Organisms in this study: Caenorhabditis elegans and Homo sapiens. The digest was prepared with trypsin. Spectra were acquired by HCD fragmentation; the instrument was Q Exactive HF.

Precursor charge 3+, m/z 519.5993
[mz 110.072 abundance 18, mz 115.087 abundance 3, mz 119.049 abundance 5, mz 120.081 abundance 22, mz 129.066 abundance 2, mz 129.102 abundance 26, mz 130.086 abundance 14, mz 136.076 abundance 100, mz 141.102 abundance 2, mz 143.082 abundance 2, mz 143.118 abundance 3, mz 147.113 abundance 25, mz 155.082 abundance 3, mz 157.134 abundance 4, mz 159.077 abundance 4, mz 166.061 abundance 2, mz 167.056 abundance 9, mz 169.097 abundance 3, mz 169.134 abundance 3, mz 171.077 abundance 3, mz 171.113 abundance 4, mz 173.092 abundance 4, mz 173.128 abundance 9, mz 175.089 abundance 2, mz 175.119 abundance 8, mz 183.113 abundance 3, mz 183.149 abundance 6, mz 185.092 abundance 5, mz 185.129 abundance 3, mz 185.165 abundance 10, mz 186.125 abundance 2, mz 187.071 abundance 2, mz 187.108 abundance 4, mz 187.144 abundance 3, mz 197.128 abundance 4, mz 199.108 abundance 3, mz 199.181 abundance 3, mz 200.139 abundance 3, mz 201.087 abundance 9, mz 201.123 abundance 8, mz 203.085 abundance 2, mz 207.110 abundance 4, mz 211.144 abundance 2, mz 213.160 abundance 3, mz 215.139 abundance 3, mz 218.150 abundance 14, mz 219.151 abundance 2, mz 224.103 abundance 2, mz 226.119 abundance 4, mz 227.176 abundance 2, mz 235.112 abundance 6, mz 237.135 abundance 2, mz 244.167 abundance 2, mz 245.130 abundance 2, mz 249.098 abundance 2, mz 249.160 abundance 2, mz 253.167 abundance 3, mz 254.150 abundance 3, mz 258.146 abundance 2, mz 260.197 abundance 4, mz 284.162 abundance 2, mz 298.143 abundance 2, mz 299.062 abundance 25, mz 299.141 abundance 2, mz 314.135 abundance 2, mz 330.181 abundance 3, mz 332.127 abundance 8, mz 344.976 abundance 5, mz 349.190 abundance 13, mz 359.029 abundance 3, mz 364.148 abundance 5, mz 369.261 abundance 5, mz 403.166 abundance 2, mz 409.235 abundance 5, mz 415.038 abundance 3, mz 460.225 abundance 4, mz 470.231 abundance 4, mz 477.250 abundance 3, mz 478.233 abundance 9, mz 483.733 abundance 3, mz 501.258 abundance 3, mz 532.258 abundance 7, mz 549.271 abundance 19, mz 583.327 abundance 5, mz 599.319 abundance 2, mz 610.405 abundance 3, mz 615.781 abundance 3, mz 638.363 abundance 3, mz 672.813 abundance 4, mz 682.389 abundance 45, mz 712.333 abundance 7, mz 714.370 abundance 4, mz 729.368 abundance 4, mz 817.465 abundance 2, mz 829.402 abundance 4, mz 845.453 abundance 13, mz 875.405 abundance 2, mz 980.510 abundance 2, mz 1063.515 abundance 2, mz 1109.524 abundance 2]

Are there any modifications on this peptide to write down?
No, none.

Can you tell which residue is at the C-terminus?
That is lysine (K).

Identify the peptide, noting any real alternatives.
VLRPTDYYAEMAK - firm

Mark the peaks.
129.102 y1-H2O
130.086 y1-NH3
136.076 Y immonium
147.113 y1
171.113 internal PT-CO
173.092 internal AE-CO
175.089 internal MA-CO
185.165 a2
199.108 internal PT
200.139 y2-H2O
201.087 internal AE
201.123 y2-NH3
203.085 internal MA
213.160 b2
218.150 y2
314.135 internal PTD
332.127 internal AEM
349.190 y3
364.148 internal YAE
369.261 b3
403.166 internal AEMA
460.225 y4-H2O
478.233 y4
549.271 y5
672.813 y11++
682.389 b6
712.333 y6
845.453 b7
875.405 y7

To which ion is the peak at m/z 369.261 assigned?
That's b3 at m/z 369.261, in other words the first 3 residues (VLR), charge 1+.